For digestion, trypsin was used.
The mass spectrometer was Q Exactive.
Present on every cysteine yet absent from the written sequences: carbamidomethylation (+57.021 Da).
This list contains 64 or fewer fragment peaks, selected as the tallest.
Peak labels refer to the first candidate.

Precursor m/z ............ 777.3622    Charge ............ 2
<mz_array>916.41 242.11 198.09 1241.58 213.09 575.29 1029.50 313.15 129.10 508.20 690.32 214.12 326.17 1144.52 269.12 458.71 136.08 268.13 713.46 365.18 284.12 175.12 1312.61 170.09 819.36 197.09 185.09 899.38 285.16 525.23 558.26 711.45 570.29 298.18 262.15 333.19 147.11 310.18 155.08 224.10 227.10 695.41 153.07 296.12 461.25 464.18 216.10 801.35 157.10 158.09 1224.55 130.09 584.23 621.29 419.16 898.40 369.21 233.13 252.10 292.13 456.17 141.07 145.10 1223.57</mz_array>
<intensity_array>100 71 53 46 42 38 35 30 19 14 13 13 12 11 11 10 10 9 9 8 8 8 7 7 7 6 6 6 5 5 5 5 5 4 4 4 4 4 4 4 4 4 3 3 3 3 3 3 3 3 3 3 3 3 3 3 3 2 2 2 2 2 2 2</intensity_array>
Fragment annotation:
ion	m/z
y1	175.12
y2	262.15
y3	333.19
y4	461.25
y5	575.29
y6	690.32
y7	819.36
y8	916.41
y8++	458.71
y9	1029.50
y10	1144.52
y11	1241.58
y11++	621.29
y12	1312.61
b2	242.11
b3	313.15
b5	525.23
y1-NH3	158.09
y5-NH3	558.26
y7-H2O	801.35
y8-H2O	898.40
y8-NH3	899.38
y11-H2O	1223.57
y11-NH3	1224.55
b2-H2O	224.10
b3-NH3	296.12
b5-NH3	508.20
a2	214.12
a3	285.16
internal PD-CO	185.09
internal PD	213.09
internal PE	227.10
internal APD	284.12
internal PDL	326.17
internal PEDN	456.17
internal PEDNQ	584.23
Proposed peptides: {"(+26)-TNAPDLPEDNQASR": "85%"}
Modified residues: an acetaldehyde adduct on the N-terminus; Calculated monoisotopic mass: 1552.7118 Da; Precursor mass error: -1.2 ppm; Matched intensity: 73%; Backbone bonds with an ion: 12 of 13; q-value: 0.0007; Observed mass: 1552.710 Da; Residues whose order the peaks leave open: T1-N2